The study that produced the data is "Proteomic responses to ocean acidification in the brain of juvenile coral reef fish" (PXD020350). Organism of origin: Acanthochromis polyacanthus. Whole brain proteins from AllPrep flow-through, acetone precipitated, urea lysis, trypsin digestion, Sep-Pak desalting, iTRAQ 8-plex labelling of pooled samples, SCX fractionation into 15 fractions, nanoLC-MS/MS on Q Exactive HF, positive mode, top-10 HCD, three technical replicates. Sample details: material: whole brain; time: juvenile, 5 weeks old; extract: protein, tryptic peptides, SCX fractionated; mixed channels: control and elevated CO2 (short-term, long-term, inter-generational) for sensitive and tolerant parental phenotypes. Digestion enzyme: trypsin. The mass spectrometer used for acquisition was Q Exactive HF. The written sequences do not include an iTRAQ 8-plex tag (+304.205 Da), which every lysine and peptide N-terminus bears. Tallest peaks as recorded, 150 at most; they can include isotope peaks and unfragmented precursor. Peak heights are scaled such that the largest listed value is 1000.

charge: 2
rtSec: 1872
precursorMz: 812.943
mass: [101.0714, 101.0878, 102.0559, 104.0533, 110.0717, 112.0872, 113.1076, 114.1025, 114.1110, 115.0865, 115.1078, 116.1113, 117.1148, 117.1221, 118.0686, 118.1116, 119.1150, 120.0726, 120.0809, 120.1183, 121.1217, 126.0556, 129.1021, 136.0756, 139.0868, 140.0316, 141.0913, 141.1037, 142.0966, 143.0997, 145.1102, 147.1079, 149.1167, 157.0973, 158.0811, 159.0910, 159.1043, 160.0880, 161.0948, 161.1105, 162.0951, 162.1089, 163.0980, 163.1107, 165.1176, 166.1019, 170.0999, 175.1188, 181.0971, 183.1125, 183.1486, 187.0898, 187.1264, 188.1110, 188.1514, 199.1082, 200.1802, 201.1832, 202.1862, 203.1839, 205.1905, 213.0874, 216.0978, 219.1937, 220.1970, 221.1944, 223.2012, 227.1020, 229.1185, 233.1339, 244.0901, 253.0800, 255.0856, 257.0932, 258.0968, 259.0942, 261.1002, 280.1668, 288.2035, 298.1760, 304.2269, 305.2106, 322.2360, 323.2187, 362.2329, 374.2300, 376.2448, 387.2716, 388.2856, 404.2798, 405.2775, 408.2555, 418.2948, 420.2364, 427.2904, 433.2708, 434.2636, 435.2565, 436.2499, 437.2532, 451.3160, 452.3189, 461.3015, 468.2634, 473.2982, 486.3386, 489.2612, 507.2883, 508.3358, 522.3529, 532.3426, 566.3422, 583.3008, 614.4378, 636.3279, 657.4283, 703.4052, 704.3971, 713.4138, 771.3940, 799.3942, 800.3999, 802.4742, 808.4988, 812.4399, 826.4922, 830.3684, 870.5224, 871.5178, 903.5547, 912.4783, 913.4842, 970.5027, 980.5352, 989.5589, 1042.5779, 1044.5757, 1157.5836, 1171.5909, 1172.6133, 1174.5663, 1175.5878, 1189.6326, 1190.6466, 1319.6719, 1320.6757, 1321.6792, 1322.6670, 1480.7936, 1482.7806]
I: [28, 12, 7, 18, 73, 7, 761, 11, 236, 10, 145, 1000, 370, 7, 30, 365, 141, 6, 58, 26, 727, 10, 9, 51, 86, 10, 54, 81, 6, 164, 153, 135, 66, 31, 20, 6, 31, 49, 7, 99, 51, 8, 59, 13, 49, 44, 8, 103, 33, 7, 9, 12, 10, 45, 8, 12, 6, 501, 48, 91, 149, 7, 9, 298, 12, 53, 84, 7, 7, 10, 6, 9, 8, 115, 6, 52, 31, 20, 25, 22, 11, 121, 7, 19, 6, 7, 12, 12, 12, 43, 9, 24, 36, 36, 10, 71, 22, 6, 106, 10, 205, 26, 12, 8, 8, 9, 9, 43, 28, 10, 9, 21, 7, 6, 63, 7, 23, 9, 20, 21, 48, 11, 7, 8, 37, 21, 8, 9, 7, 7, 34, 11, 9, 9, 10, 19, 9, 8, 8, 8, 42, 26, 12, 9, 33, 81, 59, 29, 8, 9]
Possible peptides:
1. MAEYLFDK (confidence 0.99)
PTMs: only the fixed ones | Bonds covered: 7 of 7 | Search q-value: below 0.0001 | Precursor neutral mass: 1623.871 Da | Order not fixed by the main ion series: none
Peak assignments:
| m/z | ion |
|---|---|
| 116.1113 | reporter ion |
| 113.1076 | reporter ion |
| 121.1217 | reporter ion |
| 117.1148 | reporter ion |
| 118.1116 | reporter ion |
| 114.1110 | reporter ion |
| 451.3160 | y1 |
| 115.1078 | reporter ion |
| 119.1150 | reporter ion |
| 305.2106 | cleaved tag |
| 436.2499 | b1 |
| 636.3279 | b3 |
| 136.0756 | immonium Y |
| 799.3942 | b4 |
| 507.2883 | b2 |
| 1174.5663 | b7 |
| 912.4783 | b5 |
| 120.1183 | reporter ion |
| 452.3189 | y1 13C |
| 408.2555 | a1 |
| 826.4922 | y4 |
| 771.3940 | a4 |
| 566.3422 | y2 |
| 713.4138 | y3 |
| 104.0533 | immonium M |
| 1189.6326 | y7 |
| 913.4842 | b5 13C |
| 800.3999 | b4 13C |
| 114.1025 | reporter ion |
| 437.2532 | b1 13C |
| 989.5589 | y5 |
| 1172.6133 | y7-NH3 |
| 117.1221 | reporter ion |
| 102.0559 | immonium E |